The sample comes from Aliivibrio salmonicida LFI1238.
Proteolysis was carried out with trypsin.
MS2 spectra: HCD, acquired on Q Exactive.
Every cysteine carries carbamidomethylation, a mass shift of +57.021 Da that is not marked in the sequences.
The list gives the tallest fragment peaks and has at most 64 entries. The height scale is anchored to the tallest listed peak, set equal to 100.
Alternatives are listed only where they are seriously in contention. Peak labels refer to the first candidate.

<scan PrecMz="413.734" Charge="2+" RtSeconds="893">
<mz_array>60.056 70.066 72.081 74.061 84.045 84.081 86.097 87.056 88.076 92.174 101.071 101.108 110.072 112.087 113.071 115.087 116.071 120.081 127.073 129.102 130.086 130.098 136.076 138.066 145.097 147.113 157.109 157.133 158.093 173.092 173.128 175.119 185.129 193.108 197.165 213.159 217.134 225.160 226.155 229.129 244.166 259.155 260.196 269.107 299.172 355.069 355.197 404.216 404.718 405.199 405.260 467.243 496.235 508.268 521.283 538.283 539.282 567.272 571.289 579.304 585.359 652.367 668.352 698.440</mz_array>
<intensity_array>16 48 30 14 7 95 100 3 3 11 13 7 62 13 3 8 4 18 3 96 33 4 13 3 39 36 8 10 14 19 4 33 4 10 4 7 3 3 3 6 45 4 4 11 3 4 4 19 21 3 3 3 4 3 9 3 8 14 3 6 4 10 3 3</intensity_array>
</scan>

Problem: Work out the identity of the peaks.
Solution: 147.113 y1 +K, 260.196 y2 +L, 269.107 b2 +HM, 496.235 b4 +LN, 567.272 b5 +A, 129.102 y1-H2O, 130.086 y1-NH3, 299.172 int(LNA), 84.081 imm(K-NH3), 86.097 imm(L/I), 87.056 imm(N), 101.108 imm(K), 110.072 imm(H)

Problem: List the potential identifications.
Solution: HMLNALK (confidence 0.98)
Probably mixed in: RFFGAAR [z=2] - 175.119 y1, 508.268 b4, 521.283 y5, 579.304 b5, 668.352 y6